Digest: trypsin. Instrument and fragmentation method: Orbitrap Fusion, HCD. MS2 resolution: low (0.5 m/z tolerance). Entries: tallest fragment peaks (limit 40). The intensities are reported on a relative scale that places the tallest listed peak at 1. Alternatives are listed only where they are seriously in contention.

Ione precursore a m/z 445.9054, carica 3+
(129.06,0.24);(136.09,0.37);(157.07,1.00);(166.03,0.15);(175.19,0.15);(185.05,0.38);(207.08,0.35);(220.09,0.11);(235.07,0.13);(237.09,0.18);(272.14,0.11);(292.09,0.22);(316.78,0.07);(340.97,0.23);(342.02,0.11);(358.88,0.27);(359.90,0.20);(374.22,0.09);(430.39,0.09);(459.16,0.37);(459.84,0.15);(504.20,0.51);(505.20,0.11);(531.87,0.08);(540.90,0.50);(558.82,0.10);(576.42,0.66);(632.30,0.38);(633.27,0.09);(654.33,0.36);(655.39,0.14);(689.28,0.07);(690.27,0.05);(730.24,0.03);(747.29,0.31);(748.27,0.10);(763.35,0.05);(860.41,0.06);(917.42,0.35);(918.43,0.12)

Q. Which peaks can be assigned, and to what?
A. {"136.09": "Imm-Y", "157.07": "a2 or y1-18", "175.19": "y1", "185.05": "b2", "272.14": "y2-17", "316.78": "y6^2", "374.22": "y7^2", "459.16": "y9^2", "504.20": "y5", "505.20": "y5 13C", "531.87": "y10-18^2", "540.90": "y10^2", "576.42": "y11^2", "632.30": "y6", "633.27": "y6 13C", "730.24": "y7-17", "747.29": "y7", "748.27": "y7 13C", "860.41": "y8", "917.42": "y9", "918.43": "y9 13C"}

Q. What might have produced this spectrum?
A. ALAYGLDKGTGNR
Probability: 0.99

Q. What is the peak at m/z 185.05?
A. m/z 185.05 is labelled b2, which refers to the first 2 residues (AL), charge 1+.

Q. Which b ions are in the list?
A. b2.

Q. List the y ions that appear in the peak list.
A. y1, y5, y6, y7, y8, y9, y10 and y11.